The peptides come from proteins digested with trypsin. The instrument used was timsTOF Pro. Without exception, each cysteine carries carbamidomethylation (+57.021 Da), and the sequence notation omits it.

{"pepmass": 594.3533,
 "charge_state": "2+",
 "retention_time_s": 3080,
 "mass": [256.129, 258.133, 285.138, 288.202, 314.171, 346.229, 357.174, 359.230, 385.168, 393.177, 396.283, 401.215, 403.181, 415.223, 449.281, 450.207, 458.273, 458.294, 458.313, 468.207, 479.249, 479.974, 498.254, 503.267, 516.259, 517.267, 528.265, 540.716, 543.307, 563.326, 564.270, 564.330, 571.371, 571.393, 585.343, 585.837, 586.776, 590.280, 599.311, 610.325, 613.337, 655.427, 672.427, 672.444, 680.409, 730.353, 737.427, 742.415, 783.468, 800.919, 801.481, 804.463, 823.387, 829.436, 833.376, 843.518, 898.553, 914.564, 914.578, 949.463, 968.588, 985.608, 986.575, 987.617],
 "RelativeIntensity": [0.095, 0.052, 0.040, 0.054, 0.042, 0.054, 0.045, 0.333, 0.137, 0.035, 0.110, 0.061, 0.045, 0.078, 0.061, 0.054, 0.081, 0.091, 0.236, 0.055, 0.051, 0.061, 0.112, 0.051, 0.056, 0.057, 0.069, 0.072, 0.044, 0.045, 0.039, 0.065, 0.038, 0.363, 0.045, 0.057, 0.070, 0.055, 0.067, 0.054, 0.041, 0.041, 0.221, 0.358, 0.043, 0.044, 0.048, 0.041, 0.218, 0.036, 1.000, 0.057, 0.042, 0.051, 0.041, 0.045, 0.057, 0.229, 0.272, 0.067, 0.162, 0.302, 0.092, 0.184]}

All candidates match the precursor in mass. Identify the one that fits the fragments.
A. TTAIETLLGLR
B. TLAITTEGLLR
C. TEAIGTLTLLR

Chosen: A (TTAIETLLGLR).

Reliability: secure
Labelled peaks: 288.202 = y2; 458.313 = y4; 571.393 = y5; 672.444 = y6; 801.481 = y7; 914.564 = y8; 985.608 = y9; 516.259 = b5; 655.427 = y6-NH3; 783.468 = y7-H2O; 449.281 = y8-NH3++; 968.588 = y9-NH3; 256.129 = b3-H2O; 498.254 = b5-H2O; 599.311 = b6-H2O; 585.343 = parent-H2O++; 585.837 = parent-NH3++; 314.171 = internal AIE